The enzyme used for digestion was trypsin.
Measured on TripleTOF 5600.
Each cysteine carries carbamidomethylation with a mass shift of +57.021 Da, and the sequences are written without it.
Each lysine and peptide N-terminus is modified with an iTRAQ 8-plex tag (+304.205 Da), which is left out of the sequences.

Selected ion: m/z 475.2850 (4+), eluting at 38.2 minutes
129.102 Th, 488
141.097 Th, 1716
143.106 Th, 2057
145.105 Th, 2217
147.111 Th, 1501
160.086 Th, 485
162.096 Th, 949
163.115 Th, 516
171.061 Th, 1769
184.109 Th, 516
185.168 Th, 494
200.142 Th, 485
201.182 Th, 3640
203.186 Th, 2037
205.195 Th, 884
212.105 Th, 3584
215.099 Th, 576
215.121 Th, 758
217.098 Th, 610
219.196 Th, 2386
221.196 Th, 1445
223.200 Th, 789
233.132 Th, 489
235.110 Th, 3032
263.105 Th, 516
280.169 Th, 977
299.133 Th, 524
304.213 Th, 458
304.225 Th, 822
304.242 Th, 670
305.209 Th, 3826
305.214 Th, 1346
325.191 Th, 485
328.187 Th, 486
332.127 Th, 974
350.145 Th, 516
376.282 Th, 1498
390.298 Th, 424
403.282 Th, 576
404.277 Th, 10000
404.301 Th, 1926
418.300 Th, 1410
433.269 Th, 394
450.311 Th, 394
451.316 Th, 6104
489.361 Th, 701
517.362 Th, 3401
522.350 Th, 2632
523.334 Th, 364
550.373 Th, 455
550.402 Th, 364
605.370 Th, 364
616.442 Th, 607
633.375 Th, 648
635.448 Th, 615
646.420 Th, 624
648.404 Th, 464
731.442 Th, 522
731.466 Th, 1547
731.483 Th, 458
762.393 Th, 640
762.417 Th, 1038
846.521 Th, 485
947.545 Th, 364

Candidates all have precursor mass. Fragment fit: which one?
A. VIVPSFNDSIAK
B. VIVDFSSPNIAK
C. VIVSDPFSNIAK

Answer: B, VIVDFSSPNIAK.

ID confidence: 99%
Ions assigned: 299.133 [int. SPN], 305.209 [whole tag], 328.187 [int. IVD], 376.282 [a1], 404.277 [b1], 451.316 [y1], 489.361 [a2], 517.362 [b2], 522.350 [y2], 616.442 [b3], 633.375 [parent(3+)], 635.448 [y3], 731.466 [b4], 846.521 [y5], 947.545 [b6-H2O]